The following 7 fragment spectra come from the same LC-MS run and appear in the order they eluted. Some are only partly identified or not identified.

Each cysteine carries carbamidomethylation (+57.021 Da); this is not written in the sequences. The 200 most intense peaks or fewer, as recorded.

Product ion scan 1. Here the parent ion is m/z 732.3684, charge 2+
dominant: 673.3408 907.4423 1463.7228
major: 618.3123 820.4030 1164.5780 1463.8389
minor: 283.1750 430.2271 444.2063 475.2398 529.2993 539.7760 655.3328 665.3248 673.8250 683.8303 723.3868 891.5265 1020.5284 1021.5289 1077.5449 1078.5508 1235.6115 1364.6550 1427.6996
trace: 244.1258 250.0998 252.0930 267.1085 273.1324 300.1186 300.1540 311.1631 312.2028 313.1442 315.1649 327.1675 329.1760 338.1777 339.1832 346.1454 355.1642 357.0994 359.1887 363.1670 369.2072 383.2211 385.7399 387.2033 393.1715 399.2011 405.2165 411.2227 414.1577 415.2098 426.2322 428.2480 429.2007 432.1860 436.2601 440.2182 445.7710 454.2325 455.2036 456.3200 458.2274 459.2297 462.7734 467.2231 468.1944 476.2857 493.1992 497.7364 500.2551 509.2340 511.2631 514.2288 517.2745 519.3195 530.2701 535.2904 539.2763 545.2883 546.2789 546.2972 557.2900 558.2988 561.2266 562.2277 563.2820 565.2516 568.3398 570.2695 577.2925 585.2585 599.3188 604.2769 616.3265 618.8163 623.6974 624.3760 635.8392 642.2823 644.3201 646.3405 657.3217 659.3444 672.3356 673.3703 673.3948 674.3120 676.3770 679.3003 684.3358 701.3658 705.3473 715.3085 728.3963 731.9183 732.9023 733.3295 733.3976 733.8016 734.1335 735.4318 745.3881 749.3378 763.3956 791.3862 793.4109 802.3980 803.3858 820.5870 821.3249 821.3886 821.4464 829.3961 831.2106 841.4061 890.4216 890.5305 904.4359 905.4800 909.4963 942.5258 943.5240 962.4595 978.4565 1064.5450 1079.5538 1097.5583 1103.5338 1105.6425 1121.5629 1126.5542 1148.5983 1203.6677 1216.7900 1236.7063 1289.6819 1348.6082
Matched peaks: 300.1540 (b(3)), 338.1777 (y(2)), 444.2063 (b(5)), 475.2398 (y(3)), 529.2993 (a(6)), 530.2701 (y(9)-H2O 2+), 539.2763 (y(9) 2+), 557.2900 (b(6)), 558.2988 (b(6) 13C), 616.3265 (a(7)), 618.3123 (y(11) 2+), 618.8163 (y(11) 2+ 13C), 644.3201 (b(7)), 655.3328 (y(5)-H2O), 673.3408 (y(5)), 673.8250 (y(12)-H2O 2+), 674.3120 (y(12)-NH3 2+), 763.3956 (a(8)), 791.3862 (b(8)), 802.3980 (y(6)-H2O), 803.3858 (y(6)-NH3), 820.4030 (y(6)), 890.4216 (y(7)-NH3), 907.4423 (y(7)), 1020.5284 (y(8)), 1021.5289 (y(8) 13C), 1077.5449 (y(9)), 1078.5508 (y(9) 13C), 1079.5538 (y(9) 13C2), 1126.5542 (b(11)), 1164.5780 (y(10)), 1235.6115 (y(11)), 1364.6550 (y(12)), 1463.7228 (prec)
Call: VEASGLSFPTHYR
Confidence: firm
Alternatives: none
From protein: Zona pellucida sperm-binding protein 4 (A0A673XM29)
Observed mass: 1462.722 Da

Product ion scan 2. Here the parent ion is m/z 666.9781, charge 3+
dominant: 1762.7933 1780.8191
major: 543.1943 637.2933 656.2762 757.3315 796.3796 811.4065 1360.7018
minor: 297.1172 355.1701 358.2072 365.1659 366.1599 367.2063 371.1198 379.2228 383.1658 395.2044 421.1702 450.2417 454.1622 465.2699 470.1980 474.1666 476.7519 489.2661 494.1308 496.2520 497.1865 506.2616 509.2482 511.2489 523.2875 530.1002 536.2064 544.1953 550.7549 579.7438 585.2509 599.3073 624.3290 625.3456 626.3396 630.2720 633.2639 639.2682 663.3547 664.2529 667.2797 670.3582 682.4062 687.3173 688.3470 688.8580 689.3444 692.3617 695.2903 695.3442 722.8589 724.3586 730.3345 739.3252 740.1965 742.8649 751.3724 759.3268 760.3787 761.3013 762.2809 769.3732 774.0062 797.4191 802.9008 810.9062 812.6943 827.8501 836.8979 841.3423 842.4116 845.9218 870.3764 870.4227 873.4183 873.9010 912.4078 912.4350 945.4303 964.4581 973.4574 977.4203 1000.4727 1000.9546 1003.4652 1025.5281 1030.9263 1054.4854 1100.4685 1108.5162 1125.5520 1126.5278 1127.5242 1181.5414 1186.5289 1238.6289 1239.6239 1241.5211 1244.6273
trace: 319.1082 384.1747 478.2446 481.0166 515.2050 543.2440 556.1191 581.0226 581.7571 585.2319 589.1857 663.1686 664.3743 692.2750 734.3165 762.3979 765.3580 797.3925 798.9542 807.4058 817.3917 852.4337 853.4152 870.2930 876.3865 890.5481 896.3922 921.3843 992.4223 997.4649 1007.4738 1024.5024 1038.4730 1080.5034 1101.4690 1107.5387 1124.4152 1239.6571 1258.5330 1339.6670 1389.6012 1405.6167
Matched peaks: 319.1082 (int. CTG), 358.2072 (y(3)-H2O), 383.1658 (int. TGSH), 395.2044 (int. GSHI), 421.1702 (int. DGTF), 506.2616 (y(4)-NH3), 523.2875 (y(4)), 624.3290 (y(5)), 663.3547 (y(6)-H2O), 688.3470 (y(12) 2+), 722.8589 (y(13)-H2O 2+), 751.3724 (y(14)-H2O 2+), 760.3787 (y(14) 2+), 761.3013 (b(7)), 796.3796 (y(7)), 810.9062 (y(15) 2+), 811.4065 (y(15) 2+ 13C), 876.3865 (b(16) 2+), 964.4581 (y(17) 2+), 1007.4738 (y(9)-NH3), 1024.5024 (y(9)), 1107.5387 (y(10)-H2O), 1108.5162 (y(10)-NH3), 1125.5520 (y(10)), 1238.6289 (y(11)), 1239.6239 (y(11) 13C), 1762.7933 (y(16)-H2O), 1780.8191 (y(16))
Call: AFCTGSHITLDDGTFQTK
Confidence: firm
Alternatives: none
From protein: Si:ch211-284e20.8 (si:ch211-284e20.8, A0A674AQ73)
Observed mass: 1997.912 Da

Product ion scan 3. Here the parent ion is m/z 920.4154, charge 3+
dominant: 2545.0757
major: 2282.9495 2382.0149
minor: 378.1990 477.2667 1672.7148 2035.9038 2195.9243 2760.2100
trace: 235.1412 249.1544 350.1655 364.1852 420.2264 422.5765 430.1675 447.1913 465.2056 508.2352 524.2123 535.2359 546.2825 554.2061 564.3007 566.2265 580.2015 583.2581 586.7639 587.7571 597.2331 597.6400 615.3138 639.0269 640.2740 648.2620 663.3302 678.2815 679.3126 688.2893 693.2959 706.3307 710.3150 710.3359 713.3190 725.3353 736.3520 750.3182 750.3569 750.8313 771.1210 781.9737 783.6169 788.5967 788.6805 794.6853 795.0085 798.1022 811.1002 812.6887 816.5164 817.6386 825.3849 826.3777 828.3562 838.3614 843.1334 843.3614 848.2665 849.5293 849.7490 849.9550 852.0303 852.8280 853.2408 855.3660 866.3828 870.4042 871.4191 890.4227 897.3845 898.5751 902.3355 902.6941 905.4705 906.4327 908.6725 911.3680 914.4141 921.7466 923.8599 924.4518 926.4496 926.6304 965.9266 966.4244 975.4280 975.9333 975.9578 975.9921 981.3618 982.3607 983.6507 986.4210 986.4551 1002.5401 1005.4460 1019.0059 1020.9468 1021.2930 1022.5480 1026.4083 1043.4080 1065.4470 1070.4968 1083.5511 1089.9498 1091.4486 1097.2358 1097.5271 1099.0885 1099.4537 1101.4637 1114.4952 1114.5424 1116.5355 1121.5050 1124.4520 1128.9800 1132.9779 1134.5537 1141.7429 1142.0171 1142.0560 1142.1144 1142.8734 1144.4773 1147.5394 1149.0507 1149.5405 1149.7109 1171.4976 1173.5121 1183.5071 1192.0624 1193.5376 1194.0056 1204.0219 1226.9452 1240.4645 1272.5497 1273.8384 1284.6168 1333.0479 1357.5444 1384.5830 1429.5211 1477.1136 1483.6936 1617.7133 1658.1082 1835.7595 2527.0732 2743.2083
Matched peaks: 364.1852 (int. SLY), 378.1990 (b(3)), 477.2667 (b(4)), 524.2123 (int. CSLY), 535.2359 (y(5)), 546.2825 (b(5)-H2O), 564.3007 (b(5)), 663.3302 (y(6)), 706.3307 (b(6)-H2O), 750.8313 (y(13) 2+), 826.3777 (y(7)), 828.3562 (y(15)-NH3 2+), 906.4327 (b(8)-H2O), 914.4141 (prec-H2O 3+), 924.4518 (b(8)), 965.9266 (y(17)-H2O 2+), 966.4244 (y(17)-H2O 2+ 13C), 986.4210 (y(8)), 1089.9498 (y(19)-NH3 2+), 1114.4952 (y(9)), 1132.9779 (y(20)-H2O 2+), 1171.4976 (y(10)), 1672.7148 (y(15)), 1835.7595 (y(16)), 2035.9038 (y(18)), 2195.9243 (y(19)), 2282.9495 (y(20)), 2382.0149 (y(21)), 2527.0732 (y(22)-H2O), 2545.0757 (y(22))
Call: TIYVSCSLYGDESIGQCYKDEGSK
Confidence: good
Alternatives: none
Observed mass: 2758.224 Da

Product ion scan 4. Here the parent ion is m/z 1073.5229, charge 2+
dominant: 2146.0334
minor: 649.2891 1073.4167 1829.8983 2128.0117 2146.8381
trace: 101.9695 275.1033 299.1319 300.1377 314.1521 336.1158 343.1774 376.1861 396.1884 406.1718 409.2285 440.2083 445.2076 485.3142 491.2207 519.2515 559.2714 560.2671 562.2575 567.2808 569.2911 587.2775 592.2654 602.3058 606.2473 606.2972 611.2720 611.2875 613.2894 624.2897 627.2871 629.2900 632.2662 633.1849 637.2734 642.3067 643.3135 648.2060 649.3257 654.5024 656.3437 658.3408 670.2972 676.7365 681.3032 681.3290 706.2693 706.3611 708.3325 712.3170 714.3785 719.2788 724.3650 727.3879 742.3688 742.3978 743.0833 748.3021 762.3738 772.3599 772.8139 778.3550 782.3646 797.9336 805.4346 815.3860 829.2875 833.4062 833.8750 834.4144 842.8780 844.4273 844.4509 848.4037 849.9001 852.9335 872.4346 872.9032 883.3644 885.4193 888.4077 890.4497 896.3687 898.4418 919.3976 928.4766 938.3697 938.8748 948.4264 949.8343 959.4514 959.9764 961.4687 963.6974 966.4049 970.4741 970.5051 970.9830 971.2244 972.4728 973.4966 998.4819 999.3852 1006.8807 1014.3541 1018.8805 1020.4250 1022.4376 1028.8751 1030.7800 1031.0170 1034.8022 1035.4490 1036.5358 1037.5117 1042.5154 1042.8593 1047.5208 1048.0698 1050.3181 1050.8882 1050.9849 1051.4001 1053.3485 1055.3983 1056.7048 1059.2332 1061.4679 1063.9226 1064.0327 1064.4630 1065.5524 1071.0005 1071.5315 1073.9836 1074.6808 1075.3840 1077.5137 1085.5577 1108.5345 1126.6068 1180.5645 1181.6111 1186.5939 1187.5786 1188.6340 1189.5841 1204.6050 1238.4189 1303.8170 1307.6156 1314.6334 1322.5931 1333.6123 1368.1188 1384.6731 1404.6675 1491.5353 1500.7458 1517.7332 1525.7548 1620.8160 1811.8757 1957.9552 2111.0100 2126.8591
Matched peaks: 299.1319 (b(3)-H2O), 396.1884 (b(4)-H2O), 491.2207 (y(4)), 592.2654 (y(5)), 611.2720 (b(6)-H2O), 629.2900 (b(6)), 632.2662 (y(6)-NH3), 642.3067 (int. PNTLTD), 649.2891 (y(6)), 714.3785 (a(7)), 724.3650 (b(7)-H2O), 742.3688 (b(7)), 762.3738 (y(7)), 833.4062 (y(8)), 834.4144 (y(8) 13C), 961.4687 (y(9)), 970.4741 (y(18)-H2O 2+), 970.9830 (y(18)-H2O 2+ 13C), 1071.5315 (b(10)), 1384.6731 (b(13)), 1404.6675 (y(13)), 1811.8757 (y(17)-H2O), 1829.8983 (y(17)), 1957.9552 (y(18)), 2146.0334 (prec)
Call: STQPNTLTDINQALGTDNSR
Confidence: good
Alternatives: none
From protein: Proteoglycan 4-like (LOC115192367, A0A673VXN3)
Observed mass: 2145.031 Da

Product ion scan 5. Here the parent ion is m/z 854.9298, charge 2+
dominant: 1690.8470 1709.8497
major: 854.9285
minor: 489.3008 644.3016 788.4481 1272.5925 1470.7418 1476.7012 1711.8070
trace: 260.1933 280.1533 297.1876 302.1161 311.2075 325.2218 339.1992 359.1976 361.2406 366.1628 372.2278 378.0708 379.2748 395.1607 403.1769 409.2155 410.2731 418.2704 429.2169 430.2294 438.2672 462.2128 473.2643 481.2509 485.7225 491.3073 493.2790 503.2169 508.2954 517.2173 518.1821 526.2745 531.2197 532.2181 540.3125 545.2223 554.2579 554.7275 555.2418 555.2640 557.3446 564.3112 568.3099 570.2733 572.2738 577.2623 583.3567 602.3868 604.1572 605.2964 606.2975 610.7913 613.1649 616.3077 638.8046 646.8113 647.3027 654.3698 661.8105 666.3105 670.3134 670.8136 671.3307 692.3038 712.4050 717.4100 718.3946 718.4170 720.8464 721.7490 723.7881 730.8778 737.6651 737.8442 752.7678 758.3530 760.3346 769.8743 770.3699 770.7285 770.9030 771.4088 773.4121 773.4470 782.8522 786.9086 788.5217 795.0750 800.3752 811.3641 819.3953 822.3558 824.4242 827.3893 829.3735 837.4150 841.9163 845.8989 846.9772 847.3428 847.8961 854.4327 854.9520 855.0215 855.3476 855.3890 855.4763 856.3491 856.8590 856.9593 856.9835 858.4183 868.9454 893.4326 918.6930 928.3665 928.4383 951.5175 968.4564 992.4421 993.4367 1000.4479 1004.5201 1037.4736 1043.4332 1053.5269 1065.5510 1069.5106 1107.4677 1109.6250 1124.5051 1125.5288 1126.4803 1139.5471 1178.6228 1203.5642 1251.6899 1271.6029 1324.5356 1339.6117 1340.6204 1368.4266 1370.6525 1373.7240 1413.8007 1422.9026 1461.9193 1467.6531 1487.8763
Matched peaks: 260.1933 (y(2)), 361.2406 (y(3)), 418.2704 (y(4)), 489.3008 (y(5)), 531.2197 (b(4)), 602.3868 (y(6)), 610.7913 (b(10) 2+), 616.3077 (a(5)), 644.3016 (b(5)), 717.4100 (y(7)), 758.3530 (b(6)), 788.4481 (y(8)), 854.9285 (prec 2+), 951.5175 (y(9)), 992.4421 (b(8)), 993.4367 (b(8) 13C), 1065.5510 (y(10)), 1107.4677 (b(9)), 1178.6228 (y(11)), 1470.7418 (y(13))
Call: HTYEINYADLAGTLK
Confidence: good
Alternatives: none
Observed mass: 1707.845 Da

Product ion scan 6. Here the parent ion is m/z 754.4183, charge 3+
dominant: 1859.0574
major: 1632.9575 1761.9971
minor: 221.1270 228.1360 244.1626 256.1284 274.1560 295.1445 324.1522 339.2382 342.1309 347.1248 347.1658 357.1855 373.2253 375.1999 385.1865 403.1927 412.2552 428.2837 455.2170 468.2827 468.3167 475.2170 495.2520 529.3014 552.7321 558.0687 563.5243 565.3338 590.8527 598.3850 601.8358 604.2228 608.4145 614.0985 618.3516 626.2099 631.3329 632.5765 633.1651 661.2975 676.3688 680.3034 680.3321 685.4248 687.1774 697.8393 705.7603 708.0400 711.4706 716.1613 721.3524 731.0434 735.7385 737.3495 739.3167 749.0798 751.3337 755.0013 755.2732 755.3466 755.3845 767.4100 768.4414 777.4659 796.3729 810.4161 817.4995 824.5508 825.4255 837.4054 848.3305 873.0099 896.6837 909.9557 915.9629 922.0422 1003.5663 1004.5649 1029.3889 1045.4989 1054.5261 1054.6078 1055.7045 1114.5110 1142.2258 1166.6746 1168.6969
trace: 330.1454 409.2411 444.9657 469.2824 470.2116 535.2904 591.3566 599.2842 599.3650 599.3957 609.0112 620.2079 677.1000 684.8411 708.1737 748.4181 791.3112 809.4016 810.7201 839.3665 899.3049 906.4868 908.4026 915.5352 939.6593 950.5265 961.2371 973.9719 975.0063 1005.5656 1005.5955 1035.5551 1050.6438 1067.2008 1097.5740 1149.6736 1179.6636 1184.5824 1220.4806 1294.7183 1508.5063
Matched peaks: 228.1360 (a(3)), 244.1626 (y(2)), 256.1284 (b(3)), 324.1522 (int. PEP), 339.2382 (int. PLK), 375.1999 (a(4)), 385.1865 (b(4)-H2O), 403.1927 (b(4)), 468.2827 (y(4)-NH3), 468.3167 (int. LLLQ), 475.2170 (int. TFPE), 565.3338 (int. PEPLK), 598.3850 (y(5)), 711.4706 (y(6)), 748.4181 (prec-H2O 3+), 768.4414 (y(13) 2+), 824.5508 (y(7)), 1003.5663 (y(17) 2+), 1294.7183 (y(11)), 1632.9575 (y(14)), 1761.9971 (y(15)), 1859.0574 (y(16))
Call: GPTFPEPLKEPEDLLLLQPK
Confidence: firm
Alternatives: none
Observed mass: 2260.233 Da

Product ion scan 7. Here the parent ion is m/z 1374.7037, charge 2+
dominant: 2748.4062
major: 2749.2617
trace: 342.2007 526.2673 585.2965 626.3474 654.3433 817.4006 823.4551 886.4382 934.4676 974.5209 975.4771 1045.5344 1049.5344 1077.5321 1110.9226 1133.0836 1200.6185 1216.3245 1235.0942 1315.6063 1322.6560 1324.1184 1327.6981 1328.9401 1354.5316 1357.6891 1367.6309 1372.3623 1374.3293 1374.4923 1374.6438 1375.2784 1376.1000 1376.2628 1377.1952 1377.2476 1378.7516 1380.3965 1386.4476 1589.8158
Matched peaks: 626.3474 (a(7)), 654.3433 (b(7)), 817.4006 (b(8)), 886.4382 (b(9)-H2O), 975.4771 (b(10)), 1322.6560 (b(13)), 1327.6981 (y(13)), 2748.4062 (prec)
Call: GLSPDALYSATVFVQTPNLEGPGVSTK
Confidence: tentative
Alternatives: none
Observed mass: 2747.393 Da

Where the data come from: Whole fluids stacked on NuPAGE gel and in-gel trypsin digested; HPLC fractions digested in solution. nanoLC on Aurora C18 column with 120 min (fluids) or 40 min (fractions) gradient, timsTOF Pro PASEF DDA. enzyme=trypsin. Instrument of acquisition: timsTOF Pro.